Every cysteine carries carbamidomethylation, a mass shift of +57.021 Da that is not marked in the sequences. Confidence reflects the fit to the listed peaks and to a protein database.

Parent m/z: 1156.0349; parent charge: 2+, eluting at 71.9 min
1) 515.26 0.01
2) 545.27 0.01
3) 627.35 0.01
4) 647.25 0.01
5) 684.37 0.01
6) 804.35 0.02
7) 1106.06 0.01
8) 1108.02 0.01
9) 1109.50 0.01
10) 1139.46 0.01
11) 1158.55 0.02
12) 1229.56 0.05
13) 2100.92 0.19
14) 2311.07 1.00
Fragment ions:
ion	m/z
y20	2100.92
b6	627.35
b7	684.37
y5-NH3	647.25
precursor	2311.07
Potential peptides:
#1 PIPGYVGASGDTYANLADMENR: 0.60
Observed mass: 2310.055 Da

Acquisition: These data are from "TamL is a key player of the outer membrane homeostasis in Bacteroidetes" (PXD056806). Species: Flavobacterium johnsoniae. Recorded for this sample: medium: CYE medium. Peptides were produced with trypsin as the protease. Analysis was carried out on timsTOF Pro.